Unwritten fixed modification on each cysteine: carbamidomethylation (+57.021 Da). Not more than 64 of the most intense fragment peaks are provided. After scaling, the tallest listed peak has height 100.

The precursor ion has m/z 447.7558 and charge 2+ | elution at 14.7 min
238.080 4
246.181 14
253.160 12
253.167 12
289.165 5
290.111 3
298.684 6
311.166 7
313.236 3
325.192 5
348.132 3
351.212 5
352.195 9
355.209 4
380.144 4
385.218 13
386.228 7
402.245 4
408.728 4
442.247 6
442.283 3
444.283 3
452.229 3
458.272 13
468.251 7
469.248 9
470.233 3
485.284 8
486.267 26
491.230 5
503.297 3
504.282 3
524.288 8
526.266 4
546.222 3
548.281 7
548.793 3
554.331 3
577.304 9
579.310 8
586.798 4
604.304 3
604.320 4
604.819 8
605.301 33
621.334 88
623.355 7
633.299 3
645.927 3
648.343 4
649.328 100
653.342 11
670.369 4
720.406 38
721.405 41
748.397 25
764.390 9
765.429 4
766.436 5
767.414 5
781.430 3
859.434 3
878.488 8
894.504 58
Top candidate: IRDTYVK - 95%
Formula: C40H67N11O12
Calculated monoisotopic mass: 893.4971 Da
Error: -0.0 ppm
Matched intensity: 56%
Backbone bonds with an ion: 4 of 6
Protein match: Glucoamylase (CCNA_02365, A0A0H3C8W2)
Residues: 693-699
Observed mass: 893.497 Da
Residues whose order the peaks leave open: I1-D3
Ion assignments: y2 (246.181), b2-NH3 (253.167), int DTY (380.144), b3 (385.218), a4 (458.272), b4-H2O (468.251), b4 (486.267), a5 (621.334), b5 (649.328), a6 (720.406), b6 (748.397), y6-NH3 (764.390), precursor (894.504)

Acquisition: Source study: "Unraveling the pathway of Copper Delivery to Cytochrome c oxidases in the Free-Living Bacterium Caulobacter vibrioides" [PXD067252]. The sample originates from Caulobacter vibrioides NA1000. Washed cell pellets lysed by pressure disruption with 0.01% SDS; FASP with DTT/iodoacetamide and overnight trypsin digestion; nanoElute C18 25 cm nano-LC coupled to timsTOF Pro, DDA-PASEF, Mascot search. Digestion was done with trypsin. Instrument of acquisition: timsTOF Pro.